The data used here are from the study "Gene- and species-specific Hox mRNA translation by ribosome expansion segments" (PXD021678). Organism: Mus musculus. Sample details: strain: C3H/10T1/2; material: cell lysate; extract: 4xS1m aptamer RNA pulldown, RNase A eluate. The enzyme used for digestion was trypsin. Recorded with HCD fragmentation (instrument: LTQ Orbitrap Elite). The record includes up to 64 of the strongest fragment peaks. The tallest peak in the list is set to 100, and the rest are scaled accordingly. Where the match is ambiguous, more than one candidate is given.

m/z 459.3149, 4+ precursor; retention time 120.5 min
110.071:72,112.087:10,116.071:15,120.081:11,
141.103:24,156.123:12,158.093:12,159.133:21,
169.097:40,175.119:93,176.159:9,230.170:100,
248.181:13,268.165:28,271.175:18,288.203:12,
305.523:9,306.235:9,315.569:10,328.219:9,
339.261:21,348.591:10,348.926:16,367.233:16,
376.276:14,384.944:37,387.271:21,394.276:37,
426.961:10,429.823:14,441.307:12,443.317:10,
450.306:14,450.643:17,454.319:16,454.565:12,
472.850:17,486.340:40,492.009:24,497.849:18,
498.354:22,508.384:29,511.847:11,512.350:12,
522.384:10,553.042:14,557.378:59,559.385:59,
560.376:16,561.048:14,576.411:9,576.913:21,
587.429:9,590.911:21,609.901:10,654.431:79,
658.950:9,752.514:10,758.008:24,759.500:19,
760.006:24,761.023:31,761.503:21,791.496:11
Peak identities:
| m/z | ion |
|---|---|
| 175.119 | y1 |
| 288.203 | y2 |
| 387.271 | y3 |
| 486.340 | y4 |
| 557.378 | y5 |
| 654.431 | y6 |
| 791.496 | y7 |
| 587.429 | b1 |
| 472.850 | b2^2 |
| 315.569 | b2^3 |
| 522.384 | b3^2 |
| 348.591 | b3^3 |
| 590.911 | b4^2 |
| 394.276 | b4^3 |
| 450.306 | b6^3 |
| 158.093 | y1-NH3 |
| 271.175 | y2-NH3 |
| 268.165 | internal-PAV |
| 367.233 | internal-PAVV |
| 110.071 | immonium H |
| 112.087 | immonium R-NH3 |
| 230.170 | cleaved tag |
| 450.643 | b6^3 13C |
Interpretation: [TMT6plex]-K[TMT6plex]K[TMT6plex]VHPAVVIR
Estimated probability: 99%
Elemental formula: C77[13C]12H155N20[15N]3O17
Monoisotopic mass: 1833.2285 Da
Mass error: +1.1 ppm
Protein: Large ribosomal subunit protein uL14 (Rpl23, P62830)
Measured neutral mass: 1833.230 Da
Order not fixed by the main ion series: none